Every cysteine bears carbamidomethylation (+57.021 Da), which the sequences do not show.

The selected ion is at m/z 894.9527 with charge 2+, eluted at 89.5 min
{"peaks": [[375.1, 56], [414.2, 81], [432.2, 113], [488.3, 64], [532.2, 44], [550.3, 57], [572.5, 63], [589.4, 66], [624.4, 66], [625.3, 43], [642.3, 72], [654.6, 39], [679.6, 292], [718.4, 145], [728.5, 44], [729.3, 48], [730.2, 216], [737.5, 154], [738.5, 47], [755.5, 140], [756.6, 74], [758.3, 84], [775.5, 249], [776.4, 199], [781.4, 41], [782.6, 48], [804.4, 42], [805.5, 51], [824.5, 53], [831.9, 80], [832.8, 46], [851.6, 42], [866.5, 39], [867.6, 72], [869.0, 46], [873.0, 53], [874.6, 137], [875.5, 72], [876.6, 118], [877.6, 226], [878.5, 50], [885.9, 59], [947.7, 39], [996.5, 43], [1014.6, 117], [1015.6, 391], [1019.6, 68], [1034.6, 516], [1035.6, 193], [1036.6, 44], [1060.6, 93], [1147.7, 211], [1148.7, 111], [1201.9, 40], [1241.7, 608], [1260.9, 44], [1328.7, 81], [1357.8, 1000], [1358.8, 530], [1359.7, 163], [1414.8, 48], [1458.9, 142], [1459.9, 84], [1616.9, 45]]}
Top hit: AAGMTPIICVGETLAER [99%]
Modifications: only the fixed ones; Elemental formula: C75H129N21O25S2; Precursor error: -0.1 ppm; Bonds covered: 10 of 16; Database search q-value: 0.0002; Protein match: Triosephosphate isomerase (tpiA, Q1D8I9); Position in protein: 123-139; Residues whose order the peaks leave open: A1-M4, P6-I7, A15-R17
Fragment matches: 414.2 b5-H2O, 432.2 b5, 488.3 y4, 572.5 y5-NH3, 589.4 y5, 624.4 b7-H2O, 642.3 b7, 679.6 y12^2, 718.4 y6, 730.2 y13^2, 737.5 b8-H2O, 738.5 b8-H2O M+1, 755.5 b8, 756.6 b8 M+1, 775.5 y7, 874.6 y8, 875.5 y8 M+1, 885.9 prec-H2O^2, 996.5 b10-H2O, 1014.6 b10, 1034.6 y9, 1035.6 y9 M+1, 1147.7 y10, 1148.7 y10 M+1, 1357.8 y12, 1358.8 y12 M+1, 1414.8 b14, 1458.9 y13, 1459.9 y13 M+1

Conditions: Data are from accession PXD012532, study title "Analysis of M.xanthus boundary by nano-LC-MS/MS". Source organism: Myxococcus xanthus DK 1622. The sample: strain: DK1622; material: colony cells from interaction zone; medium: CTT agar (1.5%); pairing: wild type with wild type (non-boundary); genotype: wild type. The proteins had been digested by trypsin. The instrument in this experiment was LTQ Orbitrap Velos; ions were fragmented by CID. Fragment masses are of low resolution, good to about 0.5 m/z.